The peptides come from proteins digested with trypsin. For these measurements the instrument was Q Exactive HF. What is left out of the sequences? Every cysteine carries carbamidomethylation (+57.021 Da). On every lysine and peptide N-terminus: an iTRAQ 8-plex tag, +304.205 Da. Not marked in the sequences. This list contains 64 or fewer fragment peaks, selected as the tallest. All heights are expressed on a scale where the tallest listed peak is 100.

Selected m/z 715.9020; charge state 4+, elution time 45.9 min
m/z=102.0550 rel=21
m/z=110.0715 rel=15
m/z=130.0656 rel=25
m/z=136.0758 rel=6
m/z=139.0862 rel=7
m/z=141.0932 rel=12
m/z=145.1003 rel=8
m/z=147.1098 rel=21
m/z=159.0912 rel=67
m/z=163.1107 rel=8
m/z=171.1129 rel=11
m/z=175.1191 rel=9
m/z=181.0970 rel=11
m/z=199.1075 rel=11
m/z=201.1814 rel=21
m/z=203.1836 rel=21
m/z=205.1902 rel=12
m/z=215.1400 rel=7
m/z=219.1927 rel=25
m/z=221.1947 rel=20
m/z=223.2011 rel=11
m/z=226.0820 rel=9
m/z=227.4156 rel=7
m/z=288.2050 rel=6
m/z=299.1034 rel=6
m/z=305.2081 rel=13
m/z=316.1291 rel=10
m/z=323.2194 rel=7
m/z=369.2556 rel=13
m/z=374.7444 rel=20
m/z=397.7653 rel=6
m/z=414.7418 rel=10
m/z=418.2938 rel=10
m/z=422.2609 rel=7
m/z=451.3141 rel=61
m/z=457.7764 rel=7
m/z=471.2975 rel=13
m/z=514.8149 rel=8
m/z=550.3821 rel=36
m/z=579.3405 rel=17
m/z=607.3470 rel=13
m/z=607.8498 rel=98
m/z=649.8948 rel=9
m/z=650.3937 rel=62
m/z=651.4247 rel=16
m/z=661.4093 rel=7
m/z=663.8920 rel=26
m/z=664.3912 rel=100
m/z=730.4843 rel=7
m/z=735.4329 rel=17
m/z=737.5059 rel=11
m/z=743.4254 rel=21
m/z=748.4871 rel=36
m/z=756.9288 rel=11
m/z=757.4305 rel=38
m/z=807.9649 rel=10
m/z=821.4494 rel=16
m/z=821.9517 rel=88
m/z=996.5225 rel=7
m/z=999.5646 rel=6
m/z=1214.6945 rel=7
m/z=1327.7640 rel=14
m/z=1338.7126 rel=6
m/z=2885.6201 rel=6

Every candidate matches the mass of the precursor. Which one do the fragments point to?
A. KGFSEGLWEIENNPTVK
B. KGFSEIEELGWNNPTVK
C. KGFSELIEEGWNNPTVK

A, that is, KGFSEGLWEIENNPTVK.

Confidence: 0.99
Annotation: 102.0550 is E immonium | 159.0912 is W immonium | 171.1129 is int. GL | 181.0970 is int. PT-H2O | 199.1075 is int. PT | 305.2081 is intact tag | 316.1291 is int. WE | 369.2556 is b1++ | 374.7444 is y4++ | 397.7653 is b2++ | 451.3141 is y1 | 471.2975 is b3++ | 514.8149 is b4++ | 550.3821 is y2 | 579.3405 is b5++ | 607.8498 is b6++ | 651.4247 is y3 | 664.3912 is b7++ | 730.4843 is y4-H2O | 737.5059 is b1 | 748.4871 is y4 | 757.4305 is b8++ | 821.9517 is b9++ | 1214.6945 is b6 | 1327.7640 is b7